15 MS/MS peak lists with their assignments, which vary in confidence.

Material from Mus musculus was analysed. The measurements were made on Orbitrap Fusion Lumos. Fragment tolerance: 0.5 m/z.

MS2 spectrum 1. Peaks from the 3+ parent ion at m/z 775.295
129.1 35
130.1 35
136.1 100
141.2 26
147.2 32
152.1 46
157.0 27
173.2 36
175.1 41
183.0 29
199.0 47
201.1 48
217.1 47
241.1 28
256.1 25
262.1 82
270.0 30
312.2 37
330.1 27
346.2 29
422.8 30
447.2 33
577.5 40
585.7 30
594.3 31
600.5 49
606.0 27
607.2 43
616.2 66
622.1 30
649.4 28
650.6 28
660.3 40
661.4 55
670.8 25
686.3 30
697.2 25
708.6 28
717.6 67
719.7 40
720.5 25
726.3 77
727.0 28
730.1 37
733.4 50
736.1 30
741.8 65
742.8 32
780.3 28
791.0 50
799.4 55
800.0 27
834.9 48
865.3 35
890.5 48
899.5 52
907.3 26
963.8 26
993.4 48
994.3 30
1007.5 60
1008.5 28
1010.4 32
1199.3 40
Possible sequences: no peptide assigned

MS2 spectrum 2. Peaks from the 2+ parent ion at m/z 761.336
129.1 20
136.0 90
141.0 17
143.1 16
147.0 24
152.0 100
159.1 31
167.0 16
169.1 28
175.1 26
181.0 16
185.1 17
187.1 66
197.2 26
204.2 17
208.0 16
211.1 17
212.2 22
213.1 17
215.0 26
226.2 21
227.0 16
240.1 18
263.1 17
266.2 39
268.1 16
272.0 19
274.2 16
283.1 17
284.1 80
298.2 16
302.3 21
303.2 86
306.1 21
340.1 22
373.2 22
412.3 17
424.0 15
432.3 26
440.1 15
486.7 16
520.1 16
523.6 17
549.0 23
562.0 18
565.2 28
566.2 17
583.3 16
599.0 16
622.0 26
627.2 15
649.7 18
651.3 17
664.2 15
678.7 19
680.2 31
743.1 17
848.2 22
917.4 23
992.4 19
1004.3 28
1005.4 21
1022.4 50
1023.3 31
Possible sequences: none found

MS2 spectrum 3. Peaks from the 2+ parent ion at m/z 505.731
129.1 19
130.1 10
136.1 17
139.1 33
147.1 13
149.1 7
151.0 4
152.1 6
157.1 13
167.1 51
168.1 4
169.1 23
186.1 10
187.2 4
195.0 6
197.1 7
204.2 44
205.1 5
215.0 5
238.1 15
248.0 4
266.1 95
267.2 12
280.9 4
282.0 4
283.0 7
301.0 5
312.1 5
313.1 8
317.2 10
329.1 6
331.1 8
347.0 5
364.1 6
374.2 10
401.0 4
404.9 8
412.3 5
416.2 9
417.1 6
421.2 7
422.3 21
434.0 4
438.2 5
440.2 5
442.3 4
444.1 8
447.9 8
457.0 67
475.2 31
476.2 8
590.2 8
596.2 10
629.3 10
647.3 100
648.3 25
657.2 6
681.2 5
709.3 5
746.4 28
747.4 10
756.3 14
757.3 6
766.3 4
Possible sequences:
  S[+79.9663]PVGDTGLGK, 99%
Fragment ions:
129.1 19 y1-H2O
130.1 10 n/a
136.1 17 n/a
139.1 33 n/a
147.1 13 y1
149.1 7 n/a
151.0 4 n/a
152.1 6 n/a
157.1 13 n/a
167.1 51 b2-H3PO4
168.1 4 n/a
169.1 23 n/a
186.1 10 y2-H2O
187.2 4 n/a
195.0 6 n/a
197.1 7 n/a
204.2 44 y2
205.1 5 n/a
215.0 5 n/a
238.1 15 y5^2
248.0 4 n/a
266.1 95 b3-H3PO4
267.2 12 n/a
280.9 4 n/a
282.0 4 n/a
283.0 7 n/a
301.0 5 n/a
312.1 5 n/a
313.1 8 n/a
317.2 10 y3
329.1 6 n/a
331.1 8 n/a
347.0 5 n/a
364.1 6 b3
374.2 10 y4
401.0 4 n/a
404.9 8 n/a
412.3 5 n/a
416.2 9 n/a
417.1 6 n/a
421.2 7 b4
422.3 21 y9^2
434.0 4 n/a
438.2 5 b5-H3PO4
440.2 5 n/a
442.3 4 n/a
444.1 8 n/a
447.9 8 n/a
457.0 67 prec-H3PO4^2
475.2 31 y5
476.2 8 y5 iso1
590.2 8 y6
596.2 10 b7-H3PO4
629.3 10 y7-H2O
647.3 100 y7
648.3 25 y7 iso1
657.2 6 n/a
681.2 5 n/a
709.3 5 b8-H3PO4
746.4 28 y8
747.4 10 y8 iso1
756.3 14 n/a
757.3 6 n/a
766.3 4 b9-H3PO4

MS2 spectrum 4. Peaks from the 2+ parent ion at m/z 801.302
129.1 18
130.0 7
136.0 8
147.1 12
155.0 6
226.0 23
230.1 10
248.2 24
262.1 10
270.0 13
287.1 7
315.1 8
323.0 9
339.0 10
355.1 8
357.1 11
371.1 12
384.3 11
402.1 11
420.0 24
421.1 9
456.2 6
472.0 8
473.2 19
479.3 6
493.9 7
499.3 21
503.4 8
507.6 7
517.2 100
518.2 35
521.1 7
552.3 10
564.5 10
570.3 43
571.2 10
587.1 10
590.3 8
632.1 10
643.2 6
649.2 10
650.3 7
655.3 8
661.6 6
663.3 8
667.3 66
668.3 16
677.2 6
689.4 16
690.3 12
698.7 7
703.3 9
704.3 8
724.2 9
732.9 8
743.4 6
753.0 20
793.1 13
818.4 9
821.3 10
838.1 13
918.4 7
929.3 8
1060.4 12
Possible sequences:
  S[+79.9663]SSAENQEGDPGTDK, 45%
  SSS[+79.9663]AENQEGDPGTDK, 30%
  SS[+79.9663]SAENQEGDPGTDK, 20%
Fragment ions for the first candidate:
129.1 18 y1-H2O
130.0 7 n/a
136.0 8 n/a
147.1 12 y1
155.0 6 n/a
226.0 23 n/a
230.1 10 n/a
248.2 24 n/a
262.1 10 y2
270.0 13 n/a
287.1 7 n/a
315.1 8 b4-H3PO4
323.0 9 n/a
339.0 10 n/a
355.1 8 n/a
357.1 11 n/a
371.1 12 n/a
384.3 11 n/a
402.1 11 y4-H2O
420.0 24 y4
421.1 9 y4 iso1
456.2 6 n/a
472.0 8 n/a
473.2 19 n/a
479.3 6 n/a
493.9 7 n/a
499.3 21 n/a
503.4 8 n/a
507.6 7 n/a
517.2 100 y5
518.2 35 y5 iso1
521.1 7 n/a
552.3 10 n/a
564.5 10 n/a
570.3 43 n/a
571.2 10 n/a
587.1 10 n/a
590.3 8 n/a
632.1 10 y6
643.2 6 n/a
649.2 10 n/a
650.3 7 n/a
655.3 8 n/a
661.6 6 n/a
663.3 8 n/a
667.3 66 n/a
668.3 16 n/a
677.2 6 n/a
689.4 16 y7
690.3 12 n/a
698.7 7 n/a
703.3 9 n/a
704.3 8 n/a
724.2 9 n/a
732.9 8 n/a
743.4 6 n/a
753.0 20 n/a
793.1 13 n/a
818.4 9 y8
821.3 10 n/a
838.1 13 n/a
918.4 7 n/a
929.3 8 y9-NH3
1060.4 12 y10

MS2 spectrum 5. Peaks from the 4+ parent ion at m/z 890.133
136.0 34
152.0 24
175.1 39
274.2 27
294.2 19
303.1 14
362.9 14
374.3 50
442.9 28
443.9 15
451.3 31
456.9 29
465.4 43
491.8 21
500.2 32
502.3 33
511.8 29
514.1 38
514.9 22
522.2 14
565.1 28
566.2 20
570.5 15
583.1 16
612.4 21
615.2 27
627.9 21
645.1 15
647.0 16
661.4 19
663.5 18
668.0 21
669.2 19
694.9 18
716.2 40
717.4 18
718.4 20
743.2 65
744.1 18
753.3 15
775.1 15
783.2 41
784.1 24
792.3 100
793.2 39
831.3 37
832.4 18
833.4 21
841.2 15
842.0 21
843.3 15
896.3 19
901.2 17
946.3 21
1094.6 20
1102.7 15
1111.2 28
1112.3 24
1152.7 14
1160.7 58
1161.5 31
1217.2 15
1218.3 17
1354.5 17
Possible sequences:
  RHS[+79.9663]SDINHLVTQGRES[+79.9663]PEGSYTDDANQEVR, 40%
  RHSS[+79.9663]DINHLVTQGRES[+79.9663]PEGSYTDDANQEVR, 25%
  RHS[+79.9663]SDINHLVT[+79.9663]QGRESPEGSYTDDANQEVR, 10%
  RHSS[+79.9663]DINHLVT[+79.9663]QGRESPEGSYTDDANQEVR, 5%
Fragment ions for the first candidate:
136.0 34 immonium Y
152.0 24 n/a
175.1 39 y1
274.2 27 y2
294.2 19 b2
303.1 14 n/a
362.9 14 n/a
374.3 50 n/a
442.9 28 n/a
443.9 15 n/a
451.3 31 n/a
456.9 29 n/a
465.4 43 b8-H3PO4^2
491.8 21 n/a
500.2 32 n/a
502.3 33 n/a
511.8 29 n/a
514.1 38 b8^2
514.9 22 n/a
522.2 14 n/a
565.1 28 b5-H3PO4
566.2 20 n/a
570.5 15 n/a
583.1 16 n/a
612.4 21 n/a
615.2 27 n/a
627.9 21 n/a
645.1 15 b5-H2O or y5
647.0 16 n/a
661.4 19 n/a
663.5 18 n/a
668.0 21 n/a
669.2 19 n/a
694.9 18 n/a
716.2 40 y6
717.4 18 y6 iso1
718.4 20 n/a
743.2 65 n/a
744.1 18 n/a
753.3 15 n/a
775.1 15 n/a
783.2 41 b20^3
784.1 24 n/a
792.3 100 b7-H3PO4 or b14-H3PO4^2
793.2 39 n/a
831.3 37 y7
832.4 18 y7 iso1
833.4 21 n/a
841.2 15 n/a
842.0 21 n/a
843.3 15 n/a
896.3 19 n/a
901.2 17 n/a
946.3 21 y8
1094.6 20 n/a
1102.7 15 b18^2
1111.2 28 y20-H3PO4^2
1112.3 24 n/a
1152.7 14 n/a
1160.7 58 y21-H3PO4^2
1161.5 31 n/a
1217.2 15 y22-H3PO4^2
1218.3 17 n/a
1354.5 17 y12

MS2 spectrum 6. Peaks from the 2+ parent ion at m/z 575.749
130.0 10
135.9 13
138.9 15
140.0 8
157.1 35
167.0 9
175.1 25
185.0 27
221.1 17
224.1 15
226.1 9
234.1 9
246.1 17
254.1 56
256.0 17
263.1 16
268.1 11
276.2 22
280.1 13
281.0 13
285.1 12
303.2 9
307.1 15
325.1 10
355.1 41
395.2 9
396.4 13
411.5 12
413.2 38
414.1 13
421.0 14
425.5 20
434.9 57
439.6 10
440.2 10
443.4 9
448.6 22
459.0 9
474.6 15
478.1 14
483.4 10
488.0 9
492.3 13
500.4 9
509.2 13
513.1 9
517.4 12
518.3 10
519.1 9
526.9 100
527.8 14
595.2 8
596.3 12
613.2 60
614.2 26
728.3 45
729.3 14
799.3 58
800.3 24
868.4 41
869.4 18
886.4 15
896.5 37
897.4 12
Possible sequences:
  S[+79.9663]PSADSIHTR, 65%
  SPS[+79.9663]ADSIHTR, 30%
Fragment ions for the first candidate:
130.0 10 n/a
135.9 13 n/a
138.9 15 n/a
140.0 8 n/a
157.1 35 y1-H2O
167.0 9 b2-H3PO4
175.1 25 y1
185.0 27 n/a
221.1 17 n/a
224.1 15 n/a
226.1 9 n/a
234.1 9 n/a
246.1 17 n/a
254.1 56 b3-H3PO4
256.0 17 n/a
263.1 16 n/a
268.1 11 n/a
276.2 22 y2
280.1 13 n/a
281.0 13 n/a
285.1 12 n/a
303.2 9 n/a
307.1 15 n/a
325.1 10 b4-H3PO4
355.1 41 n/a
395.2 9 a4 or y3-H2O
396.4 13 n/a
411.5 12 n/a
413.2 38 y3
414.1 13 y3 iso1
421.0 14 n/a
425.5 20 n/a
434.9 57 n/a
439.6 10 n/a
440.2 10 b5-H3PO4
443.4 9 n/a
448.6 22 n/a
459.0 9 n/a
474.6 15 n/a
478.1 14 n/a
483.4 10 n/a
488.0 9 n/a
492.3 13 y9^2
500.4 9 n/a
509.2 13 y4-NH3
513.1 9 n/a
517.4 12 n/a
518.3 10 n/a
519.1 9 n/a
526.9 100 prec-H3PO4^2
527.8 14 n/a
595.2 8 n/a
596.3 12 y5-NH3
613.2 60 y5
614.2 26 y5 iso1
728.3 45 y6
729.3 14 y6 iso1
799.3 58 y7
800.3 24 y7 iso1
868.4 41 n/a
869.4 18 n/a
886.4 15 y8
896.5 37 n/a
897.4 12 n/a

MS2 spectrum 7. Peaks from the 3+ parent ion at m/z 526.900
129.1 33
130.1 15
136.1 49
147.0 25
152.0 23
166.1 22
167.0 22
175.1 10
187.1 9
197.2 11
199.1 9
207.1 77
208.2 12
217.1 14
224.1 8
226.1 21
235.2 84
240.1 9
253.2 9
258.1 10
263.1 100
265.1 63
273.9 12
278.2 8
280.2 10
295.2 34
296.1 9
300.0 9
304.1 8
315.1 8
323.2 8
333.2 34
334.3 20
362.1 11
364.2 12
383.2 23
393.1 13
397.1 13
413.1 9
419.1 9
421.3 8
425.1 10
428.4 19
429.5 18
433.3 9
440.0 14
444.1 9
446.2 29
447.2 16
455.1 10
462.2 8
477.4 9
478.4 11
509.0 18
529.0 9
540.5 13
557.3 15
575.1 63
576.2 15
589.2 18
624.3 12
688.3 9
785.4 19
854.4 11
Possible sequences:
  SFS[+79.9663]PKS[+79.9663]PLELGEK, 90%
  S[+79.9663]FSPKS[+79.9663]PLELGEK, 10%
Fragment ions for the first candidate:
129.1 33 y1-H2O
130.1 15 n/a
136.1 49 n/a
147.0 25 y1
152.0 23 n/a
166.1 22 n/a
167.0 22 n/a
175.1 10 n/a
187.1 9 n/a
197.2 11 n/a
199.1 9 n/a
207.1 77 a2
208.2 12 n/a
217.1 14 n/a
224.1 8 n/a
226.1 21 n/a
235.2 84 b2
240.1 9 n/a
253.2 9 n/a
258.1 10 y2-H2O
263.1 100 n/a
265.1 63 b5-H3PO4^2
273.9 12 n/a
278.2 8 n/a
280.2 10 n/a
295.2 34 n/a
296.1 9 n/a
300.0 9 n/a
304.1 8 b3-H3PO4
315.1 8 y3-H2O
323.2 8 n/a
333.2 34 y3
334.3 20 n/a
362.1 11 n/a
364.2 12 n/a
383.2 23 n/a
393.1 13 y7^2 or y10^3
397.1 13 b7-H3PO4^2
413.1 9 n/a
419.1 9 n/a
421.3 8 n/a
425.1 10 n/a
428.4 19 n/a
429.5 18 n/a
433.3 9 n/a
440.0 14 n/a
444.1 9 n/a
446.2 29 y4
447.2 16 n/a
455.1 10 n/a
462.2 8 n/a
477.4 9 n/a
478.4 11 n/a
509.0 18 n/a
529.0 9 n/a
540.5 13 n/a
557.3 15 y5-H2O
575.1 63 y5
576.2 15 y5 iso1
589.2 18 y10^2
624.3 12 n/a
688.3 9 y6
785.4 19 y7
854.4 11 y8-H3PO4

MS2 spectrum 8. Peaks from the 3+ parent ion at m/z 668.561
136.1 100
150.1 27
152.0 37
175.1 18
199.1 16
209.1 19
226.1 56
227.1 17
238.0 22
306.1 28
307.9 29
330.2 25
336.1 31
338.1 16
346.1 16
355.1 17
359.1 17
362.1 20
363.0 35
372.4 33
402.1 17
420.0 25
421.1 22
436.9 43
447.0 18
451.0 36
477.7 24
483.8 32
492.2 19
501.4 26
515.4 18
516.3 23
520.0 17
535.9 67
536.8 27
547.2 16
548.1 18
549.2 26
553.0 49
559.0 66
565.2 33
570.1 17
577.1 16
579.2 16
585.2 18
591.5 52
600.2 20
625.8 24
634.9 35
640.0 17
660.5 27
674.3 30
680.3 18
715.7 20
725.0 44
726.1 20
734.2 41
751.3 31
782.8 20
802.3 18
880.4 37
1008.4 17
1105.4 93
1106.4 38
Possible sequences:
  ENES[+79.9663]S[+79.9663]ES[+79.9663]EEEVSRPR, 95%
Fragment ions:
136.1 100 n/a
150.1 27 n/a
152.0 37 n/a
175.1 18 y1
199.1 16 n/a
209.1 19 n/a
226.1 56 b2-H2O
227.1 17 n/a
238.0 22 n/a
306.1 28 n/a
307.9 29 y5^2
330.2 25 n/a
336.1 31 n/a
338.1 16 n/a
346.1 16 n/a
355.1 17 b3-H2O
359.1 17 n/a
362.1 20 n/a
363.0 35 n/a
372.4 33 y6^2
402.1 17 n/a
420.0 25 n/a
421.1 22 n/a
436.9 43 y7^2
447.0 18 n/a
451.0 36 n/a
477.7 24 n/a
483.8 32 n/a
492.2 19 n/a
501.4 26 y8^2
515.4 18 y4
516.3 23 n/a
520.0 17 n/a
535.9 67 y9-H3PO4^2
536.8 27 n/a
547.2 16 n/a
548.1 18 n/a
549.2 26 n/a
553.0 49 n/a
559.0 66 n/a
565.2 33 n/a
570.1 17 n/a
577.1 16 n/a
579.2 16 n/a
585.2 18 y9^2
591.5 52 n/a
600.2 20 n/a
625.8 24 y14^3
634.9 35 n/a
640.0 17 n/a
660.5 27 n/a
674.3 30 n/a
680.3 18 n/a
715.7 20 n/a
725.0 44 n/a
726.1 20 n/a
734.2 41 n/a
751.3 31 n/a
782.8 20 n/a
802.3 18 n/a
880.4 37 n/a
1008.4 17 n/a
1105.4 93 n/a
1106.4 38 n/a

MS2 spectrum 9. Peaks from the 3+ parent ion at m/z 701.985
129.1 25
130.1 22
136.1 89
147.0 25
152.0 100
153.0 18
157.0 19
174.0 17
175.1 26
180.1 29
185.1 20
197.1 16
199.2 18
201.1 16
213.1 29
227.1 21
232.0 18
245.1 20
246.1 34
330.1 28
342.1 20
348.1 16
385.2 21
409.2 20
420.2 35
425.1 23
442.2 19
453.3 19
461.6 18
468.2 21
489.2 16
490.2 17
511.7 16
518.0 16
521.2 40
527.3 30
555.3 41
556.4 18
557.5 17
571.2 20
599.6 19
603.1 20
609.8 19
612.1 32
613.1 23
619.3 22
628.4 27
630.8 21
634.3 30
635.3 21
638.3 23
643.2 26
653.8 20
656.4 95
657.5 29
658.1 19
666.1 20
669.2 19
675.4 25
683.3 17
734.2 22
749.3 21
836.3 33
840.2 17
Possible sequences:
  RDGLLTPSMS[+79.9663]ESDLTTSGR as its M+1 isotope, 70%
  RDGLLTPS[+79.9663]MSESDLTTSGR as its M+1 isotope, 15%
  RDGLLTPSMSES[+79.9663]DLTTSGR as its M+1 isotope, 10%
Fragment ions for the first candidate:
129.1 25 a1
130.1 22 n/a
136.1 89 n/a
147.0 25 n/a
152.0 100 n/a
153.0 18 n/a
157.0 19 n/a
174.0 17 n/a
175.1 26 y1
180.1 29 n/a
185.1 20 n/a
197.1 16 n/a
199.2 18 n/a
201.1 16 n/a
213.1 29 n/a
227.1 21 n/a
232.0 18 y2
245.1 20 n/a
246.1 34 n/a
330.1 28 n/a
342.1 20 n/a
348.1 16 n/a
385.2 21 n/a
409.2 20 n/a
420.2 35 y4
425.1 23 n/a
442.2 19 b4
453.3 19 n/a
461.6 18 n/a
468.2 21 n/a
489.2 16 n/a
490.2 17 n/a
511.7 16 n/a
518.0 16 n/a
521.2 40 y5
527.3 30 a5
555.3 41 b5
556.4 18 b5 iso1
557.5 17 n/a
571.2 20 n/a
599.6 19 n/a
603.1 20 n/a
609.8 19 n/a
612.1 32 n/a
613.1 23 n/a
619.3 22 n/a
628.4 27 a6
630.8 21 n/a
634.3 30 y6
635.3 21 n/a
638.3 23 n/a
643.2 26 n/a
653.8 20 n/a
656.4 95 b6
657.5 29 b6 iso1
658.1 19 n/a
666.1 20 n/a
669.2 19 n/a
675.4 25 n/a
683.3 17 n/a
734.2 22 n/a
749.3 21 y7
836.3 33 y8
840.2 17 n/a

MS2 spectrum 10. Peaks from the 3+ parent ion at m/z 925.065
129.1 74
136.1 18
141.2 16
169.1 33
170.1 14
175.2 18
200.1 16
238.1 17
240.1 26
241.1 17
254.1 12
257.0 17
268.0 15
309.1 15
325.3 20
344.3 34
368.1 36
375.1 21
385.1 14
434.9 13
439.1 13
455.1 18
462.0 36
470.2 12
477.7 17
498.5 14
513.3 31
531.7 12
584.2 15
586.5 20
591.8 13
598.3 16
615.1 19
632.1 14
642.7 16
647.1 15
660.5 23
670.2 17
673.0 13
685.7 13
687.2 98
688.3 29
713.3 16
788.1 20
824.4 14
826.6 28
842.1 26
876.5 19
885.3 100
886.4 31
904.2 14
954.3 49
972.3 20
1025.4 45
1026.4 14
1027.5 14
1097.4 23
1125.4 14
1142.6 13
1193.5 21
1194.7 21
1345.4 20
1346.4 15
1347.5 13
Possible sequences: unassigned

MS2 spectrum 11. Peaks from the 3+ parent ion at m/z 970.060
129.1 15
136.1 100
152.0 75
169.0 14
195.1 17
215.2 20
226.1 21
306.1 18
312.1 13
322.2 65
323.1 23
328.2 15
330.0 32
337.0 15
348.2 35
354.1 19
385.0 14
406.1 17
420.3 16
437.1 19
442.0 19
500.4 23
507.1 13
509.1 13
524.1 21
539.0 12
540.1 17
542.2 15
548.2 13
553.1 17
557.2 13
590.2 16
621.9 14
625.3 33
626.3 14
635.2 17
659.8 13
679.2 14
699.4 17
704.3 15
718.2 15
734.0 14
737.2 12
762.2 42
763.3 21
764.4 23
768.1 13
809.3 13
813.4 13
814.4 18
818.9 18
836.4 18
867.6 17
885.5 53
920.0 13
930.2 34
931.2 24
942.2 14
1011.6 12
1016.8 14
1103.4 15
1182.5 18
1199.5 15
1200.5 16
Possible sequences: not identified

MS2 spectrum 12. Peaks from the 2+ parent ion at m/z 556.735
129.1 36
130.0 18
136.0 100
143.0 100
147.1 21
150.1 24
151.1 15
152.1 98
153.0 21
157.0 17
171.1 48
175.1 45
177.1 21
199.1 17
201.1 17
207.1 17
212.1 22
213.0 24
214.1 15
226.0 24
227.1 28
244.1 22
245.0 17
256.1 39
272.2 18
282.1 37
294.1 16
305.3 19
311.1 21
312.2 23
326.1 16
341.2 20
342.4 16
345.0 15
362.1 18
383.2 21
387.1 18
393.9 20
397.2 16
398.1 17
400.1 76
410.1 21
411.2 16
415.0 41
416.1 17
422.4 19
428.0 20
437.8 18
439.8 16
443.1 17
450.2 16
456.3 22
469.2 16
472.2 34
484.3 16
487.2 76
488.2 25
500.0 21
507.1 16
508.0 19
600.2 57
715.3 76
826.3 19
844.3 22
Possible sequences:
  S[+79.9663]TEDLSPQR, 70%
  ST[+79.9663]EDLSPQR, 25%
Fragment ions for the first candidate:
129.1 36 n/a
130.0 18 n/a
136.0 100 n/a
143.0 100 n/a
147.1 21 n/a
150.1 24 n/a
151.1 15 n/a
152.1 98 n/a
153.0 21 n/a
157.0 17 y1-H2O
171.1 48 b2-H3PO4
175.1 45 y1
177.1 21 n/a
199.1 17 n/a
201.1 17 n/a
207.1 17 n/a
212.1 22 n/a
213.0 24 n/a
214.1 15 n/a
226.0 24 n/a
227.1 28 n/a
244.1 22 y4^2
245.0 17 n/a
256.1 39 n/a
272.2 18 n/a
282.1 37 n/a
294.1 16 n/a
305.3 19 n/a
311.1 21 n/a
312.2 23 n/a
326.1 16 n/a
341.2 20 n/a
342.4 16 n/a
345.0 15 n/a
362.1 18 n/a
383.2 21 n/a
387.1 18 n/a
393.9 20 n/a
397.2 16 n/a
398.1 17 b3
400.1 76 y3
410.1 21 n/a
411.2 16 n/a
415.0 41 b4-H3PO4
416.1 17 n/a
422.4 19 n/a
428.0 20 n/a
437.8 18 n/a
439.8 16 n/a
443.1 17 n/a
450.2 16 n/a
456.3 22 n/a
469.2 16 y4-H2O
472.2 34 n/a
484.3 16 n/a
487.2 76 y4
488.2 25 y4 iso1
500.0 21 n/a
507.1 16 n/a
508.0 19 n/a
600.2 57 y5
715.3 76 y6
826.3 19 y7-H2O
844.3 22 y7

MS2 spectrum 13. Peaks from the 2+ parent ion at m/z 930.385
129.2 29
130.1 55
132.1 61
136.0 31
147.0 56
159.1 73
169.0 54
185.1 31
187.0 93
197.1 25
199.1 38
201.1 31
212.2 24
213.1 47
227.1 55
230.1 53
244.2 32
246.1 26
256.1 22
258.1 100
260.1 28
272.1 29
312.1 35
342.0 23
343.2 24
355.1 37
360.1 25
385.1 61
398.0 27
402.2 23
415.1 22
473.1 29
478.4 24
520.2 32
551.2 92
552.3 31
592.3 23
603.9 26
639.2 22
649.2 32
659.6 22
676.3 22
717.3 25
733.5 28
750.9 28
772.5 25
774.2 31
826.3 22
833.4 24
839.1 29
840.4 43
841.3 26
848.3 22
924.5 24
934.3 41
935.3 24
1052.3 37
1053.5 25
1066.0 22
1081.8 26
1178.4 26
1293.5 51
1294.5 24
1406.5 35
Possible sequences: no reliable match

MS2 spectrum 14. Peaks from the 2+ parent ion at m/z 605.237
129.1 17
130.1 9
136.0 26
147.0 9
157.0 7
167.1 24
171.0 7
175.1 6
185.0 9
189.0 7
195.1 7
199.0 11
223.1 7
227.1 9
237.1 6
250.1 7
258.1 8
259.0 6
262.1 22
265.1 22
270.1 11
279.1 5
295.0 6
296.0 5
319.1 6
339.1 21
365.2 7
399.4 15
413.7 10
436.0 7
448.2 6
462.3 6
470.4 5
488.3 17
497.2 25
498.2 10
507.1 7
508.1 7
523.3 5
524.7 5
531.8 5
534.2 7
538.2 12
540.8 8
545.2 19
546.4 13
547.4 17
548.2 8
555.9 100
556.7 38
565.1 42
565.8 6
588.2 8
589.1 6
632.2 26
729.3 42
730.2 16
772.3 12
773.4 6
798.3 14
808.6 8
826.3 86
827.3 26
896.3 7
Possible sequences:
  ESPS[+79.9663]PSGPEDK, 95%
Fragment ions:
129.1 17 y1-H2O
130.1 9 n/a
136.0 26 n/a
147.0 9 y1
157.0 7 n/a
167.1 24 n/a
171.0 7 n/a
175.1 6 n/a
185.0 9 n/a
189.0 7 a2
195.1 7 n/a
199.0 11 b2-H2O
223.1 7 n/a
227.1 9 n/a
237.1 6 n/a
250.1 7 n/a
258.1 8 n/a
259.0 6 n/a
262.1 22 y2
265.1 22 n/a
270.1 11 n/a
279.1 5 n/a
295.0 6 n/a
296.0 5 n/a
319.1 6 n/a
339.1 21 n/a
365.2 7 y7^2
399.4 15 n/a
413.7 10 n/a
436.0 7 n/a
448.2 6 y9-H3PO4^2
462.3 6 n/a
470.4 5 n/a
488.3 17 y4
497.2 25 y9^2
498.2 10 n/a
507.1 7 n/a
508.1 7 n/a
523.3 5 n/a
524.7 5 n/a
531.8 5 n/a
534.2 7 n/a
538.2 12 n/a
540.8 8 y10^2
545.2 19 y5
546.4 13 n/a
547.4 17 n/a
548.2 8 n/a
555.9 100 prec-H3PO4^2
556.7 38 n/a
565.1 42 n/a
565.8 6 n/a
588.2 8 n/a
589.1 6 n/a
632.2 26 y6
729.3 42 y7
730.2 16 y7 iso1
772.3 12 n/a
773.4 6 n/a
798.3 14 y8-H3PO4
808.6 8 n/a
826.3 86 n/a
827.3 26 n/a
896.3 7 y8

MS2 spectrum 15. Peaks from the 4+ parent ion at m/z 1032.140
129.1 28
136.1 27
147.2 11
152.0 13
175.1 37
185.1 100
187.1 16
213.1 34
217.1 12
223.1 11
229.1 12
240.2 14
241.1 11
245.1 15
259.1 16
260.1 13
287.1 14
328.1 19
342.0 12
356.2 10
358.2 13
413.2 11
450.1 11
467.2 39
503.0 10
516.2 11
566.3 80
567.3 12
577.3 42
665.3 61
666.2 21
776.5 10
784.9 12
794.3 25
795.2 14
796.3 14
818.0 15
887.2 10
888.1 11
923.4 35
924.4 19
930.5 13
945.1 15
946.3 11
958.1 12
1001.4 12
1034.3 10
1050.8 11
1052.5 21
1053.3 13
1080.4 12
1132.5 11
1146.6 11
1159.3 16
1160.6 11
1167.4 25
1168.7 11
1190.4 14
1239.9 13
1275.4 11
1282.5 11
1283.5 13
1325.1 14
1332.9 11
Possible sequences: no peptide assigned